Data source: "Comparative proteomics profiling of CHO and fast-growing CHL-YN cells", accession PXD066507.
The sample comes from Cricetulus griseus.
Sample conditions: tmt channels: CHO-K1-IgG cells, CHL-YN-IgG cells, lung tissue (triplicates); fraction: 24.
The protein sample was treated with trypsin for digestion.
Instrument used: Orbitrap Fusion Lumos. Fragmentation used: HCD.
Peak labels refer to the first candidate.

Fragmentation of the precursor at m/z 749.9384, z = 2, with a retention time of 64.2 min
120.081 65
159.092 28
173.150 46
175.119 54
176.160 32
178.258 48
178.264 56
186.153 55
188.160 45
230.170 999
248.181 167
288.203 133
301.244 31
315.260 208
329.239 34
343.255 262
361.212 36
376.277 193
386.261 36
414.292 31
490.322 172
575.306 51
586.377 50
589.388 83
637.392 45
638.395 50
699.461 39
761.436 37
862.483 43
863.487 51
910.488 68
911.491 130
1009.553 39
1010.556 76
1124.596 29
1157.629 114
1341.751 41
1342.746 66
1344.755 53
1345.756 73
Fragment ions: [(376.277, "y1"), (589.388, "y3"), (761.436, "y5"), (862.483, "y6"), (343.255, "b1"), (490.322, "b2"), (637.392, "b3"), (910.488, "b6"), (1009.553, "b7"), (315.260, "a1"), (120.081, "immonium F"), (230.170, "whole tag")]
Best candidate: [TMT6plex]-IFFTGDVNK[TMT6plex]
Match confidence: very high, 99%
Modifications: a TMT 6/10/11-plex tag on the N-terminus and a TMT 6/10/11-plex tag on K9 | Chemical formula: C65[13C]8H113N13[15N]2O18 | Calculated monoisotopic mass: 1497.8597 Da | Precursor error: +1.7 ppm | Observed mass: 1497.862 Da | Order not shown by the fragments: G5-D6